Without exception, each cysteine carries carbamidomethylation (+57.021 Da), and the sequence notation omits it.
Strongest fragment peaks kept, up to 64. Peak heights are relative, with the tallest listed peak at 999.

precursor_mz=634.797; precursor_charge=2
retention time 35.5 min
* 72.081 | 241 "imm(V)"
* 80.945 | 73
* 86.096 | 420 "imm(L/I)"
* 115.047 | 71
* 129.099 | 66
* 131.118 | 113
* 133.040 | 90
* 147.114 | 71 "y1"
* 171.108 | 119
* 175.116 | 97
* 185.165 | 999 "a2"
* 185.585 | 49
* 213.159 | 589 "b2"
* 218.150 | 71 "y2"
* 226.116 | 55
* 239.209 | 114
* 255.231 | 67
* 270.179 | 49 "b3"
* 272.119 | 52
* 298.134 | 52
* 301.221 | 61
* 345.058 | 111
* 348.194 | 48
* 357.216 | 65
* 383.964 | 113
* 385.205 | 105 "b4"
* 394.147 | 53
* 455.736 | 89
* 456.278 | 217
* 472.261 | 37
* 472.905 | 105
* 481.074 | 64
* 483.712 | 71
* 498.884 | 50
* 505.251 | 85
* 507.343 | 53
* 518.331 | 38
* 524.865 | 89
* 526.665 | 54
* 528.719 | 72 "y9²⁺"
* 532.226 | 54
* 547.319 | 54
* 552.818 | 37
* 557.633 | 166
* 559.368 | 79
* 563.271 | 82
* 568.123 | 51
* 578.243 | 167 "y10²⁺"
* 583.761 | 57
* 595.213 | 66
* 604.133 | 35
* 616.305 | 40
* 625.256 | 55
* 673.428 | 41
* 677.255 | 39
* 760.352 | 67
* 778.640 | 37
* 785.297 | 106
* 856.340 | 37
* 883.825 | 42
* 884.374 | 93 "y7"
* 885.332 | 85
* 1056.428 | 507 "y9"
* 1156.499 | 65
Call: LVGDVCYDEAK (confidence 0.98)
Formula: C54H85N13O20S; Calculated mass: 1267.5755 Da; Share of listed intensity explained: 48%; Backbone bonds with an ion: 6 of 10; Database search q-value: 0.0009; From protein: Bifunctional protein FolD (L484_006559, W9RX84); Location: 323-333; Order not shown by the fragments: V5-E9

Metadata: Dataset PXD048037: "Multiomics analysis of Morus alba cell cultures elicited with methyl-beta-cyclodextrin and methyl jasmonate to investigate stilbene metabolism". The material is from Morus alba. Experimental condition: material: suspension culture cells; extract: total protein, phenol extraction, tryptic digest. Enzyme: trypsin. Instrument: 6550 iFunnel Q-TOF LC/MS (fragmentation by CID).